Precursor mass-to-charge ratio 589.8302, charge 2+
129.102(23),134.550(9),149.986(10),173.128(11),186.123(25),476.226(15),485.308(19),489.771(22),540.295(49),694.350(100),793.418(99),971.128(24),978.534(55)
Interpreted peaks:
694.350	y6
793.418	y7 +V
978.534	y9 +GK
489.771	y9++
540.295	y10++ +T
485.308	b5
129.102	y1-H2O
173.128	a2
186.123	internal GK
Top hit: VTGKVSGQQFK
Chance of being right: 90%
Modified residues: none
Precursor error: +0.3 ppm
Explained intensity: 87%
Bond coverage: 4 of 10
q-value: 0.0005
Observed mass: 1177.646 Da
Residues the ladder does not order: G3-K4, S6-K11

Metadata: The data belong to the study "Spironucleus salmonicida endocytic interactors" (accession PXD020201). Organism(s): Spironucleus salmonicida. Experimental condition: extract: native anti-HA co-immunoprecipitation eluate. For digestion, trypsin was used. Recorded on Orbitrap Fusion Lumos.